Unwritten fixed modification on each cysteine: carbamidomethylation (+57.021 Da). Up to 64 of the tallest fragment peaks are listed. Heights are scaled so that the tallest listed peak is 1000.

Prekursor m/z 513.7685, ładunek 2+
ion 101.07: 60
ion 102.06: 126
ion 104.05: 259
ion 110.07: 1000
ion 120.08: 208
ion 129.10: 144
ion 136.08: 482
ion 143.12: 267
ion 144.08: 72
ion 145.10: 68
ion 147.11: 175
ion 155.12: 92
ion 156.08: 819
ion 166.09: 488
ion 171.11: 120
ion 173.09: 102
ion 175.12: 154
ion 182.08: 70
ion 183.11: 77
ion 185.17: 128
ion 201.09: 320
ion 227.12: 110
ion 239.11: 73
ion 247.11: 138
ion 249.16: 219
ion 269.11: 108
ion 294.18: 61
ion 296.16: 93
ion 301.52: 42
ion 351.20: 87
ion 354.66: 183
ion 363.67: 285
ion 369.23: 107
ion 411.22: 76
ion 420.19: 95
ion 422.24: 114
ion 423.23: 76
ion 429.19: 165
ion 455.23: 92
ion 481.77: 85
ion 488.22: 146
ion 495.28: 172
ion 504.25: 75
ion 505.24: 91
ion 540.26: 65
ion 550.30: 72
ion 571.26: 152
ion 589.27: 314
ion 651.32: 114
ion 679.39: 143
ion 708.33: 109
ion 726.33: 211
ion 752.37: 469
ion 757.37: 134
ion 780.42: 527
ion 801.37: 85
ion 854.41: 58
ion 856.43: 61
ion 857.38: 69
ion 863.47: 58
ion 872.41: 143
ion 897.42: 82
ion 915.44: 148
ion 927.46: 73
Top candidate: VM[Oxidation]TGTVAGFK
Chance of being right: 0.95
Modifications: oxidation on M2 | Error: +0.9 ppm | Explained intensity: 22% | Protein match: Cytokine-like nuclear factor N-PAC (GLYR1, Q5ZLS7) | Location: 192-201 | Species: Gallus gallus | Observed mass: 1025.522 Da
Labelled peaks: 104.05 (imm. M), 120.08 (imm. F), 129.10 (y1-H2O), 147.11 (y1), 183.11 (b2-CH4SO), 247.11 (b2), 294.18 (y2), 351.20 (y3), 422.24 (y4), 455.23 (y9-H2O 2+), 481.77 (prec-CH4SO 2+), 488.22 (b5-H2O), 679.39 (y7), 780.42 (y8), 863.47 (y9-CH4SO), 927.46 (y9)
Probable second peptide in the scan: TAVCDIPPR [z=2] - 173.09 (b2), 175.12 (y1), 369.23 (y3), 757.37 (y6), 854.41 (b8), 856.43 (y7)

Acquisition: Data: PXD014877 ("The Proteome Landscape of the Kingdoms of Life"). Protein digestion was performed with trypsin. Setup: Q Exactive, HCD.